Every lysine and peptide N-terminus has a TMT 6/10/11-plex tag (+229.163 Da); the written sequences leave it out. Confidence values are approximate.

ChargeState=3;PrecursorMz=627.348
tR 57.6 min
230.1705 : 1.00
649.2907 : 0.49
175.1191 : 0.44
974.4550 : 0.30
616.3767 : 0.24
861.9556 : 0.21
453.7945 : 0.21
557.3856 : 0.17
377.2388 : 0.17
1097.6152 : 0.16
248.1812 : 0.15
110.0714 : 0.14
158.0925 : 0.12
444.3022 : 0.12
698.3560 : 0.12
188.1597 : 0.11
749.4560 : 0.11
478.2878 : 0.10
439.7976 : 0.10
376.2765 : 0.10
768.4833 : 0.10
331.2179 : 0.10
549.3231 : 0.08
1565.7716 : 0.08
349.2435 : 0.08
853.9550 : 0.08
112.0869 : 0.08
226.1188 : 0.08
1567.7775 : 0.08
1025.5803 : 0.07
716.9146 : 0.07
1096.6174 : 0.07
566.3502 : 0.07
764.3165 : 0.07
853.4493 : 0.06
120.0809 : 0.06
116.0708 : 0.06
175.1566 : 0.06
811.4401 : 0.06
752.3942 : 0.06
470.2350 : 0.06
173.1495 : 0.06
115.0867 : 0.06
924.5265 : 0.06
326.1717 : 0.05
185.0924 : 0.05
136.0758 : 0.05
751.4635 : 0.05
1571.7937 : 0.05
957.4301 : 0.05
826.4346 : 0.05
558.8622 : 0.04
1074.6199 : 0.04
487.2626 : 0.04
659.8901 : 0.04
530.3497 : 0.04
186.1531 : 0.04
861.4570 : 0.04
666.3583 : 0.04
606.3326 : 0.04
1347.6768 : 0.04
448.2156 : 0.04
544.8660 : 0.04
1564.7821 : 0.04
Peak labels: 175.1191 = y1, 448.2156 = y4, 649.2907 = y6, 764.3165 = y7, 974.4550 = y9, 666.3583 = y10++, 377.2388 = b1, 478.2878 = b2, 549.3231 = b3, 453.7945 = b4++, 558.8622 = b6++, 616.3767 = b7++, 659.8901 = b8++, 716.9146 = b9++, 158.0925 = y1-NH3, 957.4301 = y9-NH3, 349.2435 = a1, 326.1717 = int PLD, 530.3497 = int TAK, 112.0869 = imm(R-NH3), 120.0809 = imm(F), 230.1705 = cleaved tag
Potential peptides: {"FTAKPLDSNSGER": "99%"}
Molecular formula: C76[13C]8H136N20[15N]2O26
Calculated mass: 1879.0205 Da
Intensity explained: 53%
Cleavages seen: 9 of 12
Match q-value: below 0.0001
Source protein: DDB1- and CUL4-associated factor 6 (DCAF6, Q58WW2)
Protein positions: 572-584
Species: Homo sapiens
Precursor neutral mass: 1879.022 Da
Residues the ladder does not order: P5-L6, S10-E12
Probable co-eluting peptide: TILPNPQSR, charge 2, m/z 627.87; its peaks: 444.3022 = b2, 487.2626 = y4, 557.3856 = b3, 698.3560 = y6, 768.4833 = b5, 811.4401 = y7, 924.5265 = y8

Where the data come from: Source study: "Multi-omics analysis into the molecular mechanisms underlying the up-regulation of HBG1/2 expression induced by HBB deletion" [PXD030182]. The origin of the sample is Homo sapiens. Recorded for this sample: strain: HUDEP2; material: cells; mixed conditions: wild type and HBB knockout. The digesting enzyme was trypsin. Mass spectrometer: LTQ Orbitrap. Fragmentation method: HCD.